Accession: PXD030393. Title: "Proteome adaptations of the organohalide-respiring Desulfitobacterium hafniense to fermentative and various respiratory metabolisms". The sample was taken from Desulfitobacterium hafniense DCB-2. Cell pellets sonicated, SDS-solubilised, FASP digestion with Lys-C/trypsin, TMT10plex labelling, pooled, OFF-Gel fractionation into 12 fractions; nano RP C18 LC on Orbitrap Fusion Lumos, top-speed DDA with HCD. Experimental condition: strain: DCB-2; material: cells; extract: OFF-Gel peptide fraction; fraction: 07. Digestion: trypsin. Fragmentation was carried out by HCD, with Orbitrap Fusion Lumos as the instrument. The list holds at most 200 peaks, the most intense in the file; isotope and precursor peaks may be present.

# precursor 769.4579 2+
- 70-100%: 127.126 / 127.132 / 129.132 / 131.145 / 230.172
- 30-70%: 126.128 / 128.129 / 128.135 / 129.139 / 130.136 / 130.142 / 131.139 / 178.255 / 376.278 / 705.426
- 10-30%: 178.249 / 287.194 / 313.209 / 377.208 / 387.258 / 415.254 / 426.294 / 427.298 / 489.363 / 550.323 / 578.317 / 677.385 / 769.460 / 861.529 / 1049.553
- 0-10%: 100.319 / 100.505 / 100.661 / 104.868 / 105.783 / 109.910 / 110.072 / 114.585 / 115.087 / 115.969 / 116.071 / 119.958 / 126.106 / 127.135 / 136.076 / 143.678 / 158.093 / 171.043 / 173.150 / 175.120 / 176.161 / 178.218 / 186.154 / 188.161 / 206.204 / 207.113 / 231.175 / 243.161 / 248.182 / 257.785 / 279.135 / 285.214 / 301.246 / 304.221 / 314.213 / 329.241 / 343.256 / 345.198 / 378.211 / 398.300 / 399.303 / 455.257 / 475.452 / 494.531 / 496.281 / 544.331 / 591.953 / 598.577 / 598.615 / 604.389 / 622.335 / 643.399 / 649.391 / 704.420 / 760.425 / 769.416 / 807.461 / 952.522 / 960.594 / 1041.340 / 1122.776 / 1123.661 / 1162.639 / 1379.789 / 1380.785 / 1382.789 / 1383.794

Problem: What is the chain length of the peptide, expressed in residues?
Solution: Its length is 10 residues.

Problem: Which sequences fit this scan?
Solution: [+229.1629]-GQYVGTVDIK[+229.1629]
P(correct): 99%
Close rivals: -

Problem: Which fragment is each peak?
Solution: {"376.278": "y1", "489.363": "y2", "604.389": "y3", "861.529": "y6", "960.594": "y7", "1123.661": "y8", "287.194": "b1", "415.254": "b2", "578.317": "b3", "677.385": "b4", "1049.553": "b8", "1162.639": "b9", "387.258": "a2", "550.323": "a3", "649.391": "a4", "769.460": "precursor^2", "136.076": "imm(Y)", "230.172": "cleaved tag", "126.128": "reporter ion", "127.126": "reporter ion", "127.132": "reporter ion", "127.135": "reporter ion", "128.129": "reporter ion", "128.135": "reporter ion", "129.132": "reporter ion", "129.139": "reporter ion", "130.136": "reporter ion", "130.142": "reporter ion", "131.139": "reporter ion", "131.145": "reporter ion", "231.175": "cleaved tag M+1"}

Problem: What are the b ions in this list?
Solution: b1, b2, b3, b4, b8 and b9.

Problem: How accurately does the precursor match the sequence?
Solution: Calc. m/z 769.4531, error +6.2 ppm.

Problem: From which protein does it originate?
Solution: ABC transporter related (Dhaf_2258, B8FSS8), residues 217 to 226.